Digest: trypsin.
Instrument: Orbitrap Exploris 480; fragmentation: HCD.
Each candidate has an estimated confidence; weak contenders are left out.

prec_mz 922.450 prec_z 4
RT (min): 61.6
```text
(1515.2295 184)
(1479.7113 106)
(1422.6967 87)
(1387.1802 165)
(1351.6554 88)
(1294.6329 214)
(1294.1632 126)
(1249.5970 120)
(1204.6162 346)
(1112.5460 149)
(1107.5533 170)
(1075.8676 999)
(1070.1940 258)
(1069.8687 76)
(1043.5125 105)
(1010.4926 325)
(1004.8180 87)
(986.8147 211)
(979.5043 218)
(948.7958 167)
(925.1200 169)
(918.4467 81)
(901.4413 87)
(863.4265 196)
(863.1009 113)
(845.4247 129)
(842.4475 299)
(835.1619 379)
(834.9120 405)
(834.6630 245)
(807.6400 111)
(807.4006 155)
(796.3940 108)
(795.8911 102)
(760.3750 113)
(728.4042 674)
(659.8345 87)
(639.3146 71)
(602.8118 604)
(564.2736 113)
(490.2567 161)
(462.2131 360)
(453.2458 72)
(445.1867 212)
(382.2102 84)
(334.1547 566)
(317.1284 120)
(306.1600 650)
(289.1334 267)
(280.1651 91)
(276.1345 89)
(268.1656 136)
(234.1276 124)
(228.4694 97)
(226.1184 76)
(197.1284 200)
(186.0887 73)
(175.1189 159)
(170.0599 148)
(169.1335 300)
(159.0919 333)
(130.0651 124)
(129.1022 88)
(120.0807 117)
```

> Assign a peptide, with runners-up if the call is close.
WFQPVANAADAEAVRGAQDVAGGSNPGAHNPSANLAR
Estimated confidence: confident

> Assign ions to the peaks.
175.1189 is y1, 728.4042 is y7, 842.4475 is y8, 979.5043 is y9, 490.2567 is y9^2, 1107.5533 is y11, 1204.6162 is y12, 602.8118 is y12^2, 659.8345 is y13^2, 760.3750 is y16^2, 795.8911 is y17^2, 845.4247 is y18^2, 796.3940 is y25^3, 863.1009 is y27^3, 1351.6554 is y28^2, 901.4413 is y28^3, 1387.1802 is y29^2, 925.1200 is y29^3, 1422.6967 is y30^2, 948.7958 is y30^3, 1479.7113 is y31^2, 986.8147 is y31^3, 1515.2295 is y32^2, 1010.4926 is y32^3, 1043.5125 is y33^3, 1075.8676 is y34^3, 334.1547 is b2, 462.2131 is b3, 445.1867 is b3-NH3, 306.1600 is a2, 169.1335 is PV-CO internal, 186.0887 is AN internal, 197.1284 is PV internal, 226.1184 is QP internal, 268.1656 is PVA internal, 276.1345 is FQ internal, 382.2102 is PVAN internal, 453.2458 is PVANA internal, 120.0807 is F immonium, 159.0919 is W immonium

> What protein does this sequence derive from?
Insulin receptor substrate 4 (IRS4, O14654), residues 1162 to 1198.

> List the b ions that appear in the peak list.
b2 and b3.

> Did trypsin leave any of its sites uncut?
1 altogether: after R15.

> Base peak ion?
That's y34^3 at m/z 1075.8676, in other words the last 34 residues (PVANAADAEAVRGAQDVAGGSNPGAHNPSANLAR), charge 3+.